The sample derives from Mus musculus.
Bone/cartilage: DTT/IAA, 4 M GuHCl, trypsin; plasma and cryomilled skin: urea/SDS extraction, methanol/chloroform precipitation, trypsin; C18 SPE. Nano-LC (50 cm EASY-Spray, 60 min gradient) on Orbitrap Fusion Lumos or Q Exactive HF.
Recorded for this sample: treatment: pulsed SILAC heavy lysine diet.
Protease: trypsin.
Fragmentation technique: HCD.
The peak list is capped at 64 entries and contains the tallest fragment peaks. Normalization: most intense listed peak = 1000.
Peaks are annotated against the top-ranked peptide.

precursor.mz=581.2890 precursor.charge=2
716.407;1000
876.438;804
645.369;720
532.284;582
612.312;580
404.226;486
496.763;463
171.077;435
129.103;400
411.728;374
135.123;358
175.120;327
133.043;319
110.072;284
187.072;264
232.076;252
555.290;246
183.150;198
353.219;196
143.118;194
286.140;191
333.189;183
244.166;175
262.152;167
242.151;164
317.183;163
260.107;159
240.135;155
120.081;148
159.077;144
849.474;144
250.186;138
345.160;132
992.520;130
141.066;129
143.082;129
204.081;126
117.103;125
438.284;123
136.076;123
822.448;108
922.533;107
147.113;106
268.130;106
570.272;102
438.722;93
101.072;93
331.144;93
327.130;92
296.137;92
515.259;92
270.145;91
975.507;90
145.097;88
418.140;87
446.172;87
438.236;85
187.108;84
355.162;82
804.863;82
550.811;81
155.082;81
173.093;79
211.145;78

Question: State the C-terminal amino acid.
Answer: That is arginine (R).

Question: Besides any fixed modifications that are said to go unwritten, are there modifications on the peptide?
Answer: Yes. Modification(s): carbamidomethylation on C4.

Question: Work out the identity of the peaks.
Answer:
175.12,y1
262.15,y2
333.19,y3
404.23,y4
532.28,y5
645.37,y6
716.41,y7
876.44,y8
438.72,y8++
975.51,y9
187.07,b2
286.14,b3
446.17,b4
515.26,y5-NH3
268.13,b3-H2O
159.08,a2
331.14,VC(+57.02)A internal
345.16,C(+57.02)AL internal
101.07,imm. Q
133.04,imm. C(cam)

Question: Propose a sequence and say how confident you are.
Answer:
1. ADVC(+57.02)ALQAASR (99%)

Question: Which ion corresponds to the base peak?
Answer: m/z 716.407 corresponds to y7, i.e. the last 7 residues (ALQAASR), charge 1+.